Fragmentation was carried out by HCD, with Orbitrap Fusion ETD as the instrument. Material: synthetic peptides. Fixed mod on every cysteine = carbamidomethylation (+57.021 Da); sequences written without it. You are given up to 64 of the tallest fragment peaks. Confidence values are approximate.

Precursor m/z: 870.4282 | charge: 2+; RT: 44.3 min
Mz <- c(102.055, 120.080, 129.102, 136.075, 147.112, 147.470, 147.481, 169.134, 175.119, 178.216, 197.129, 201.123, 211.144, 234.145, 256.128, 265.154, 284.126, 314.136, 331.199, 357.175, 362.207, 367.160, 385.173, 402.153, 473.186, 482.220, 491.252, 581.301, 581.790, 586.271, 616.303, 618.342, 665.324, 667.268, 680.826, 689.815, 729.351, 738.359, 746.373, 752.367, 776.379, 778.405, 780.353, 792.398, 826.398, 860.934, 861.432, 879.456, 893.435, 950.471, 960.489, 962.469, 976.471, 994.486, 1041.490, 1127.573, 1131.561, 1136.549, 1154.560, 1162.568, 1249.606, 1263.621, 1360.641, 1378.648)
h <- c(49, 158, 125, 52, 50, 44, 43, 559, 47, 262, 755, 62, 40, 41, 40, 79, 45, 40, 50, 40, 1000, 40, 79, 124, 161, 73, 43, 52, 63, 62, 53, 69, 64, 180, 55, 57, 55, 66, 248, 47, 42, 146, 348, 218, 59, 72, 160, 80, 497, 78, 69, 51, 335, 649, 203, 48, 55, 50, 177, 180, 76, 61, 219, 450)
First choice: DPSETHILTPASEPVF (confidence 0.99)
Mods: none
Explained intensity: 69%
Backbone bonds with an ion: 8 of 15
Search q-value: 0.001
Neutral mass: 1738.842 Da
Termini: one end was not made by the enzyme
Order taken from the database: D1-H6, P10-A11, V15-F16
Peak labels:
* 102.055 = imm(E)
* 120.080 = imm(F)
* 169.134 = internal PV-28
* 197.129 = internal PV
* 256.128 = internal PAS
* 265.154 = y2
* 314.136 = internal PSE
* 357.175 = internal TPAS
* 362.207 = y3
* 385.173 = internal PASE
* 482.220 = internal PASEP
* 491.252 = y4
* 581.301 = internal PASEPV
* 581.790 = b11^2
* 616.303 = b12-18^2
* 665.324 = internal PSETHI
* 667.268 = b6
* 680.826 = b13-18^2
* 729.351 = b14-18^2
* 738.359 = b14^2
* 746.373 = y7
* 752.367 = a7
* 780.353 = b7
* 893.435 = b8
* 976.471 = b9-18
* 994.486 = b9
* 1162.568 = b11
* 1249.606 = b12
* 1360.641 = b13-18
* 1378.648 = b13